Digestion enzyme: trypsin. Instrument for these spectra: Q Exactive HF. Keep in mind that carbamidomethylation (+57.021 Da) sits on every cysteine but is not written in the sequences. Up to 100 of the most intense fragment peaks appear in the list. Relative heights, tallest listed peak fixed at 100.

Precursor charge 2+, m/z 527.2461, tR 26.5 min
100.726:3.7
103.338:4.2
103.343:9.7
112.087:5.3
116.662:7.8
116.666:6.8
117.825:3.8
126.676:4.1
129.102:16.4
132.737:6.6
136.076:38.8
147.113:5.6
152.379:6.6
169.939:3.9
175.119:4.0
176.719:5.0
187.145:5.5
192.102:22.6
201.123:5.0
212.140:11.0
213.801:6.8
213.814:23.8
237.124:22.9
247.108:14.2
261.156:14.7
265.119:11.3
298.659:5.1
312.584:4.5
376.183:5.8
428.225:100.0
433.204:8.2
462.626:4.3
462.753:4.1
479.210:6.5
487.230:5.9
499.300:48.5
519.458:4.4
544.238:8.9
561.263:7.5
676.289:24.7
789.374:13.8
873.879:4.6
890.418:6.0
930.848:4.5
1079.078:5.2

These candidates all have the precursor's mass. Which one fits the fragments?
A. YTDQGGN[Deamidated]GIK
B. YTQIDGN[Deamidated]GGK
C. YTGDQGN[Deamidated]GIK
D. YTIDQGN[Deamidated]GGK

The answer is D.

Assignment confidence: very strong, 99%
Peak assignments: 129.102 [y1-H2O+] | 136.076 [Y immonium] | 147.113 [y1+] | 237.124 [a2+] | 247.108 [b2-H2O+] | 261.156 [y3+] | 265.119 [b2+] | 376.183 [y4+] | 433.204 [y5+] | 544.238 [y6-NH3+] | 561.263 [y6+] | 676.289 [y7+] | 789.374 [y8+] | 890.418 [y9+]